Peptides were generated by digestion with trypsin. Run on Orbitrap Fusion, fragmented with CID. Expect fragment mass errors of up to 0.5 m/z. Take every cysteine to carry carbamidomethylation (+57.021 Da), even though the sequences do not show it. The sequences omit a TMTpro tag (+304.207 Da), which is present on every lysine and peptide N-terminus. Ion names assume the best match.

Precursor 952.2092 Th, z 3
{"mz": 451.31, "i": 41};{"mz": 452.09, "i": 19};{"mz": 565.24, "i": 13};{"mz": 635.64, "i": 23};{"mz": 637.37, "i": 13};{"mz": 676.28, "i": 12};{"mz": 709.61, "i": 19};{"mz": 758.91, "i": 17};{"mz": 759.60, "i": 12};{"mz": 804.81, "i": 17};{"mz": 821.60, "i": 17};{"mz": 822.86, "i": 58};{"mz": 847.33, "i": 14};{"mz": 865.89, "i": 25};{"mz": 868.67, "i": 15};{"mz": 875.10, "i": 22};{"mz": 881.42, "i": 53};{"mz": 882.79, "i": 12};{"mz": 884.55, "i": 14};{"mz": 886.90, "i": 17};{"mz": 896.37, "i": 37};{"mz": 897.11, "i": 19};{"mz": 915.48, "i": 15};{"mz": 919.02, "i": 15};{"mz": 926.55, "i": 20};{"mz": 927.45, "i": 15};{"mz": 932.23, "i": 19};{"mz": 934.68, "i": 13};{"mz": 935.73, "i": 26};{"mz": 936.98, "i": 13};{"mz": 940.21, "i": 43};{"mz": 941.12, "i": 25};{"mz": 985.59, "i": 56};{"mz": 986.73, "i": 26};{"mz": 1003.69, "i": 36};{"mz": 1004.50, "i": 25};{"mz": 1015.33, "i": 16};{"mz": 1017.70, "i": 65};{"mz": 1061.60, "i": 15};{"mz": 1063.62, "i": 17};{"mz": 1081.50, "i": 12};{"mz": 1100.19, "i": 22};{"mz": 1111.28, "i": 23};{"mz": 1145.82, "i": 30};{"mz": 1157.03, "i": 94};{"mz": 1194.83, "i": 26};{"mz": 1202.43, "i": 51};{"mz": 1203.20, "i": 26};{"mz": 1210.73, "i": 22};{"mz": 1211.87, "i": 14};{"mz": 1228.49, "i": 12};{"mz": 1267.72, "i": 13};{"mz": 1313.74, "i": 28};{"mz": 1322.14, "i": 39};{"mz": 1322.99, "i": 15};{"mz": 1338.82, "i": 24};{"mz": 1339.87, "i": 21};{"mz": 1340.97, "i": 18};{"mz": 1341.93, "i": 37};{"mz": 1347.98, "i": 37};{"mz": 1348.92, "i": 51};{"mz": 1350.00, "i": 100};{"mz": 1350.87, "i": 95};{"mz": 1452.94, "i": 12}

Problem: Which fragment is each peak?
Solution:
451.31: y1 +K
565.24: y2 +N
821.60: y4 +QQ
1063.62: y6 +LE
1210.73: y7 +F
1338.82: y8 +Q
935.73: y10 2+ +KV
1202.43: y15 2+
985.59: b6
709.61: b7 2+ +K
758.91: b8 2+ +V
822.86: b9 2+ +Q
896.37: b10 2+ +F
1017.70: b12 2+ +LE
1081.50: b13 2+ +Q
1145.82: b14 2+ +Q
986.73: b6 isotope
1211.87: y7 isotope
1339.87: y8 isotope

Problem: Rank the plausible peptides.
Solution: FASFIDKVQFLEQQNK
How sure: 99%

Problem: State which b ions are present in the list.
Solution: b6, b7, b8, b9, b10, b12, b13 and b14.

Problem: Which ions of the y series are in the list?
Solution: y1, y2, y4, y6, y7, y8, y10 and y15.

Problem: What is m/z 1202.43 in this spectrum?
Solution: The annotation at m/z 1202.43 is y15 2+, which stands for the last 15 residues (ASFIDKVQFLEQQNK), charge 2+.

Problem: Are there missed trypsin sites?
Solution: 1 missed: after K7.